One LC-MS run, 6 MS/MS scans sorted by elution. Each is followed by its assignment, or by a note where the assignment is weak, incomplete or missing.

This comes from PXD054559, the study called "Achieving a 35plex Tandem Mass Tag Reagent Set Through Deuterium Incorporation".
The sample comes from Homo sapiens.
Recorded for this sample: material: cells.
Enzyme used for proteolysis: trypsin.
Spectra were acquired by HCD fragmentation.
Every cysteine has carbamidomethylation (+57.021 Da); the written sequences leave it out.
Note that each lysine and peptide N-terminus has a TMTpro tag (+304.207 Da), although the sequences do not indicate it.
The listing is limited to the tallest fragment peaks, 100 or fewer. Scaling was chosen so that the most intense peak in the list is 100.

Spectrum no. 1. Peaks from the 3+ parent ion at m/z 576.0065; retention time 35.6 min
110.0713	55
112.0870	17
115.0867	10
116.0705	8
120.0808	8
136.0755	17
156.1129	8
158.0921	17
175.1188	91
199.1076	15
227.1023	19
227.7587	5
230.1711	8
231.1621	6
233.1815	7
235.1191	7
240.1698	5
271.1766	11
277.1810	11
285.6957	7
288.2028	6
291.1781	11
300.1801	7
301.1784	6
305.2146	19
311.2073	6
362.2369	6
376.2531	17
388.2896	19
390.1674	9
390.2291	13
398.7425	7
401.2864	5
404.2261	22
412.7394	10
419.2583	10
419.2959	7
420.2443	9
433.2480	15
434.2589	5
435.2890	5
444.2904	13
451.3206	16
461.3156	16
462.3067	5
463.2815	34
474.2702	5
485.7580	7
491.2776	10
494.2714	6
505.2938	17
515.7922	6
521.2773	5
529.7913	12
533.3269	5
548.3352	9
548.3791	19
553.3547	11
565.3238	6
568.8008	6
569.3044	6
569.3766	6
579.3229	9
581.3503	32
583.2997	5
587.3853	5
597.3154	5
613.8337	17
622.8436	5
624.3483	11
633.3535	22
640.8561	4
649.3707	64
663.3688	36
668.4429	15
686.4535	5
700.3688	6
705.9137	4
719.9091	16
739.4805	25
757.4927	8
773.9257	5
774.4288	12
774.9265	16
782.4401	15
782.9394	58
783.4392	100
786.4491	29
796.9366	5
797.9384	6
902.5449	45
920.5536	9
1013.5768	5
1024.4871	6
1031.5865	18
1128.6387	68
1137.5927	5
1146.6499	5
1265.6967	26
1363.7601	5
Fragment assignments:
H immonium 110.0713
R-NH3 immonium 112.0870
Y immonium 136.0755
y1-NH3+ 158.0921
y1+ 175.1188
internal PE-CO 199.1076
internal PE 227.1023
b1++ 231.1621
internal HP 235.1191
y2-NH3+ 271.1766
y2+ 288.2028
b2-NH3++ 291.1781
whole tag 305.2146
internal PEY 390.1674
y3+ 401.2864
b4-NH3++ 404.2261
b4++ 412.7394
b1+ 461.3156
b5-NH3++ 485.7580
b5++ 494.2714
b6-NH3++ 521.2773
b6++ 529.7913
y5+ 569.3766
b7++ 579.3229
b2-NH3+ 581.3503
b8++ 613.8337
y11-H2O++ 624.3483
y11++ 633.3535
b9++ 663.3688
y6+ 668.4429
b10++ 719.9091
y7+ 739.4805
y8+ 902.5449
y9-H2O+ 1013.5768
y9+ 1031.5865
y10+ 1128.6387
y11+ 1265.6967
Likeliest peptide: RHPEYAVS[Dehydrated]VLLR
Estimated probability: 90%
Modifications: dehydration on S8
Calculated monoisotopic mass: 1725.0011 Da
Protein: Albumin (ALB, P02769)
Precursor neutral mass: 1724.998 Da

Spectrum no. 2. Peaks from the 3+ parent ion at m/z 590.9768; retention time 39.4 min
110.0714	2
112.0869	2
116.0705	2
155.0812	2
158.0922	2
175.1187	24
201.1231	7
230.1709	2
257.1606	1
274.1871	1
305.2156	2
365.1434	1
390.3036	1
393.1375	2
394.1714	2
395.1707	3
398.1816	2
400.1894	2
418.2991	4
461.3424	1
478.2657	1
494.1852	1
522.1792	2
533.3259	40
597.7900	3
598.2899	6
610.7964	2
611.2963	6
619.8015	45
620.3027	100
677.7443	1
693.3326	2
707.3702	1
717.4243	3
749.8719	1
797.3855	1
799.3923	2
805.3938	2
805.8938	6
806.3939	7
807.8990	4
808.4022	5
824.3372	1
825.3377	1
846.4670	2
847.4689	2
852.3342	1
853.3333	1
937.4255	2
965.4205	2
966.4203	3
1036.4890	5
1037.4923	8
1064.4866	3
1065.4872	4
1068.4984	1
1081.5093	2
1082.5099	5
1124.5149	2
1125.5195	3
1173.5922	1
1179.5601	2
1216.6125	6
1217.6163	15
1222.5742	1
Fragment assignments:
R-NH3 immonium 112.0869
y1-NH3+ 158.0922
y1+ 175.1187
y2-NH3+ 257.1606
y2+ 274.1871
whole tag 305.2156
a1+ 390.3036
internal PGSE[Cation:Na] 393.1375
b1+ 418.2991
internal PGSE[Cation:Na]E 522.1792
b2+ 533.3259
y11-H2O++ 610.7964
y11++ 619.8015
y6+ 717.4243
y7+ 846.4670
b7-H2O+ 1036.4890
y10-NH3+ 1124.5149
Likeliest peptide: LDPGSEETQTLVR with a sodium ion in place of a proton (+21.982 Da) (unlocalised)
Estimated probability: 90%
Protein: Elongation factor 1-gamma (EEF1G, P26641)
Precursor neutral mass: 1769.909 Da

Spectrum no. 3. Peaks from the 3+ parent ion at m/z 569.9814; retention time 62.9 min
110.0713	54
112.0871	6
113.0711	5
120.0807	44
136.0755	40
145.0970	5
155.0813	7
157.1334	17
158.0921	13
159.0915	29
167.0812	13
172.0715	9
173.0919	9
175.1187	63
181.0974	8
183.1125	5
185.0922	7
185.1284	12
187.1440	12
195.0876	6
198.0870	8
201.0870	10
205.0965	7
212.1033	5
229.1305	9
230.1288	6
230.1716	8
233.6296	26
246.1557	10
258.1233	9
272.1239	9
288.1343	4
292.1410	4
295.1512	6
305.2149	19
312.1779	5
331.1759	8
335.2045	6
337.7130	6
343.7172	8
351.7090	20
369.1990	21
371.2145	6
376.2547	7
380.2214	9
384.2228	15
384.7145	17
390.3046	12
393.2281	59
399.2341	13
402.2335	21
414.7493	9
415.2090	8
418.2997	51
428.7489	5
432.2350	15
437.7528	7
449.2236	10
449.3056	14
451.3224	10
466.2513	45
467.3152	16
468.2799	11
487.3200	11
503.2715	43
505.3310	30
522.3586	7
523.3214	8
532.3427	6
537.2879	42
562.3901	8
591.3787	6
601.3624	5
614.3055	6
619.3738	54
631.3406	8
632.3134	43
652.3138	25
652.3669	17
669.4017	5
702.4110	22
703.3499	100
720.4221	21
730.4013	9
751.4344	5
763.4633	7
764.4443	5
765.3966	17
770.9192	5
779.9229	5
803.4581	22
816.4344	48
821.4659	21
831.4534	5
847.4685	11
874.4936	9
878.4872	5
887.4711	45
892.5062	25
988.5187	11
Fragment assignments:
R-NH3 immonium 112.0871
internal TA-CO 145.0970
internal TA-H2O 155.0813
internal AI-CO 157.1334
y1-NH3+ 158.0921
W immonium 159.0915
internal TA 173.0919
y1+ 175.1187
internal AI 185.1284
internal AE 201.0870
y2-NH3+ 229.1305
internal AW-CO 230.1288
y2+ 246.1557
internal AW 258.1233
internal AEA 272.1239
whole tag 305.2149
a1+ 390.3046
y3-NH3+ 415.2090
b1+ 418.2997
y3+ 432.2350
b2-H2O+ 487.3200
y4+ 503.2715
b2+ 505.3310
a3+ 591.3787
b3-H2O+ 601.3624
y5-H2O+ 614.3055
b3+ 619.3738
y5+ 632.3134
b4-H2O+ 702.4110
y6+ 703.3499
b4+ 720.4221
b5-H2O+ 803.4581
y7+ 816.4344
b5+ 821.4659
b6-H2O+ 874.4936
y8+ 887.4711
b6+ 892.5062
y9+ 988.5187
Likeliest peptide: LSNTTAIAEAWAR
Estimated probability: 99%
Modifications: only the fixed ones
Calculated monoisotopic mass: 1706.9276 Da
Precursor neutral mass: 1706.922 Da

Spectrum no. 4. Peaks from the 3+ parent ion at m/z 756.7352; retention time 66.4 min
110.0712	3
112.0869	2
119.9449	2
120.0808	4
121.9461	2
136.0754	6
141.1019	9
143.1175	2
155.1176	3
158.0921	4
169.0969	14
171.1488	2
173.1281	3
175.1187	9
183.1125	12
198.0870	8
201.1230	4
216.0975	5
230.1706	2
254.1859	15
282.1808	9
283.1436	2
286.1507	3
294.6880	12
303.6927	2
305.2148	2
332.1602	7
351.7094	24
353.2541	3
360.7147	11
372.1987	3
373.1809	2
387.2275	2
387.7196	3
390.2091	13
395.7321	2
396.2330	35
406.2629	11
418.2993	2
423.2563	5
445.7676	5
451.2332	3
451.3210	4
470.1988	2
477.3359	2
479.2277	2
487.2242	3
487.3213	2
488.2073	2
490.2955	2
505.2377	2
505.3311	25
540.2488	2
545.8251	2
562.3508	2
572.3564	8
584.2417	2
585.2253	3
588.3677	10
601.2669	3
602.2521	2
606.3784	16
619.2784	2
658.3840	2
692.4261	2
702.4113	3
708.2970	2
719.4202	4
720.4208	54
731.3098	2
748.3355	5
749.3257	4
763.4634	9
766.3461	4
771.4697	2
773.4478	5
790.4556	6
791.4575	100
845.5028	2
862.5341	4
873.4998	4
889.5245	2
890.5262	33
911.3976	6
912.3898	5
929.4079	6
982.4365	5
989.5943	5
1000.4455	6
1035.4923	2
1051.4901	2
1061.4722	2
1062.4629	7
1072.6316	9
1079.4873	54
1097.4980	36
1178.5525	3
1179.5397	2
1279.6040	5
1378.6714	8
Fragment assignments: none made
Likeliest peptide: no peptide assigned
Precursor neutral mass: 2267.184 Da

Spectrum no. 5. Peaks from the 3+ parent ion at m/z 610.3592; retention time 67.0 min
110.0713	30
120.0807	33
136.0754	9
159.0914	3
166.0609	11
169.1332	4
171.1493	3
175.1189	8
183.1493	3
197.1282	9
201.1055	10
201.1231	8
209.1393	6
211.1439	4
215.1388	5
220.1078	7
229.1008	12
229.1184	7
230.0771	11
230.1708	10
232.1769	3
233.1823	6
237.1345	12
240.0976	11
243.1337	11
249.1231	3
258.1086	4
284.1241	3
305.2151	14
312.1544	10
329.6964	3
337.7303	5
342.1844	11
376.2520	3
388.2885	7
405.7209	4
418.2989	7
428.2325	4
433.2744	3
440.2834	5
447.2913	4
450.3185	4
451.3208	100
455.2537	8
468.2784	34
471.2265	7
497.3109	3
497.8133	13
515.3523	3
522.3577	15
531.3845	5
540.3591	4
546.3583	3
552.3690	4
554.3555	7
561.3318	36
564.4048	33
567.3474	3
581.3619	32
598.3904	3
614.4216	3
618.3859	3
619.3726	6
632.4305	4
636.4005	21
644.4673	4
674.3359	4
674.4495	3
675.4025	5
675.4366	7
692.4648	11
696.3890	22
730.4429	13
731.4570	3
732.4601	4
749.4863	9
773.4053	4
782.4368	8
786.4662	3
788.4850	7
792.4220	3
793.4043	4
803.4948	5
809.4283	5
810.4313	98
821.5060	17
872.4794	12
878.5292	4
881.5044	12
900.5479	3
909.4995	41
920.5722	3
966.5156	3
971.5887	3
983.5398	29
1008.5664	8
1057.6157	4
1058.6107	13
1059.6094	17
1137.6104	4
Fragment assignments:
Y immonium 136.0754
internal LN[Deamidated]-CO 201.1231
internal LN[Deamidated] 229.1184
internal N[Deamidated]N 230.0771
internal EQ-H2O 240.0976
internal EQ 258.1086
whole tag 305.2151
a1+ 440.2834
y1+ 451.3208
b1+ 468.2784
y2+ 564.4048
y7++ 567.3474
b2+ 581.3619
y3-H2O+ 674.4495
y3-NH3+ 675.4366
y3+ 692.4648
b3+ 696.3890
a4+ 782.4368
b4-H2O+ 792.4220
b4-NH3+ 793.4043
y4-H2O+ 803.4948
b4+ 810.4313
y4+ 821.5060
a5+ 881.5044
b5+ 909.4995
y5+ 920.5722
b6+ 1008.5664
b7+ 1137.6104
Likeliest peptide: YLN[Deamidated]NVVEQLK
Estimated probability: 98%
Modifications: deamidation on N3
Calculated monoisotopic mass: 1828.0591 Da
Protein: Mitotic spindle assembly checkpoint protein MAD2A (MAD2L1, Q13257)
Precursor neutral mass: 1828.056 Da

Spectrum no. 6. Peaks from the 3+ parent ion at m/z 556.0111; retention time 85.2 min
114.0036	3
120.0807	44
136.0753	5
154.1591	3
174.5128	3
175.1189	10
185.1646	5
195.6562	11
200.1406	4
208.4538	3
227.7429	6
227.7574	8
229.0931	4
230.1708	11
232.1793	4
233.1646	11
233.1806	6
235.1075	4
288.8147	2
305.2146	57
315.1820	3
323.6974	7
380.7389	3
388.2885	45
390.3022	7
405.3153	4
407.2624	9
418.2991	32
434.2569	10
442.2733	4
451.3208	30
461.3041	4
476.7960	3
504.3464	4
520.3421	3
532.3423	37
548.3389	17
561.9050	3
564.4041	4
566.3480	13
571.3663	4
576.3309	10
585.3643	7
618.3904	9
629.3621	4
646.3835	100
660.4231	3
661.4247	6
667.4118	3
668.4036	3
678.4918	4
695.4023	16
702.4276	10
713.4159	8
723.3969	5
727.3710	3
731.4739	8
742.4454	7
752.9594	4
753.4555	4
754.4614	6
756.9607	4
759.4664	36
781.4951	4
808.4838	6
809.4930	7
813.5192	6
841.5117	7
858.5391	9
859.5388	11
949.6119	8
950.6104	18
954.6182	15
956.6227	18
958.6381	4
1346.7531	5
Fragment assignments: none made
Likeliest peptide: no peptide assigned
Precursor neutral mass: 1665.011 Da